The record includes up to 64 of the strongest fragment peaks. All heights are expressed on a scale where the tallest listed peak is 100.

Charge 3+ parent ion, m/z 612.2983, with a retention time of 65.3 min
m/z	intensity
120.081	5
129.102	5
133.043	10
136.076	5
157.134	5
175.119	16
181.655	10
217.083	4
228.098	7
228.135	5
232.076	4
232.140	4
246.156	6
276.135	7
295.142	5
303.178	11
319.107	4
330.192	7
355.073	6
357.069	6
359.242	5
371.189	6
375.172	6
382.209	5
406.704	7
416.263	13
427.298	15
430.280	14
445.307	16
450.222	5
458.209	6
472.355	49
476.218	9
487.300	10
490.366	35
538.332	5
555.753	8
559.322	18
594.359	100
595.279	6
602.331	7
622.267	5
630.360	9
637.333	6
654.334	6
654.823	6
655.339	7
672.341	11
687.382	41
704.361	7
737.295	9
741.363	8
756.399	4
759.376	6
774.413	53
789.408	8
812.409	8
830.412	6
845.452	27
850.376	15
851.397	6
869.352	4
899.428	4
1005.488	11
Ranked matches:
1) AGVM(+15.99)TPVSAC(+57.02)ASGAEAIAR [high, 99%]
Chemical formula: C74H127N23O27S2; Mass error: +1.0 ppm; Backbone bonds with an ion: 15 of 18; Stretches of unproven order: A1-V3, P6-V7
Marked peaks:
ion	m/z
y1	175.119
y2	246.156
y3	359.242
y4	430.280
y5	559.322
y6	630.360
y7	687.382
y8	774.413
y9	845.452
y10	1005.488
b3	228.135
b4	375.172
b5	476.218
b7	672.341
b8	759.376
b9	830.412
y8-H2O	756.399
b5-H2O	458.209
b7-H2O	654.334
b8-H2O	741.363
internal-SAC(+57.02)	319.107
imm. C(cam)	133.043
Another precursor seems to contribute: FGAVLDATC(+57.02)DR, charge 2, m/z 612.79; its peaks: b3 276.135, y5 622.267, y6 737.295, y7 850.376

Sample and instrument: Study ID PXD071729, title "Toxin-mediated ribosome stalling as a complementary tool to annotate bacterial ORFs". Organism: Mycobacterium tuberculosis H37Rv. Proteolysis: trypsin. The instrument was Orbitrap Eclipse.